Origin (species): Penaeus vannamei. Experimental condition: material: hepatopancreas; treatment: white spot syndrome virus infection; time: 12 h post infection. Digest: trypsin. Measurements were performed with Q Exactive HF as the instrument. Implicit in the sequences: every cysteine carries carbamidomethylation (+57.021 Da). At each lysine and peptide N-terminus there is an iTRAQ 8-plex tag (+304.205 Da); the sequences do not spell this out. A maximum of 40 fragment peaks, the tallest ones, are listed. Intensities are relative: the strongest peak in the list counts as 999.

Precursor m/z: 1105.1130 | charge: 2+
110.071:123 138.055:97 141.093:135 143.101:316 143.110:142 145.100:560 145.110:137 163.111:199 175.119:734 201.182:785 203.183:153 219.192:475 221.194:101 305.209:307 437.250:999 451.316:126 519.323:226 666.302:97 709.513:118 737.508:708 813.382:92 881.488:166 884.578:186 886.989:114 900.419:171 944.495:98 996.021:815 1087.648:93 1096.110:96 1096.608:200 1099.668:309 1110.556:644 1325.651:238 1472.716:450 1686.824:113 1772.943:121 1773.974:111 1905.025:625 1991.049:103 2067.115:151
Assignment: KFSQPLSFNDYVR - 99%
Precursor mass error: -1.7 ppm | Matched intensity: 44% | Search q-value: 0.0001 | Neutral mass: 2208.211 Da | Specificity: one end was not made by the enzyme | Order not shown by the fragments: S3-Q4, P5-L6, F8-D10, Y11-V12
Assignments:
| m/z | ion |
|---|---|
| 437.250 | y(3) |
| 175.119 | y(1) |
| 737.508 | b(1) |
| 1110.556 | y(9) |
| 1472.716 | y(12) |
| 1099.668 | b(4) |
| 1325.651 | y(11) |
| 1096.608 | parent-NH3(2+) |
| 884.578 | b(2) |
| 900.419 | y(7) |
| 709.513 | a(1) |
| 886.989 | b(10)(2+) |
| 1096.110 | parent-H2O(2+) |
| 813.382 | y(6) |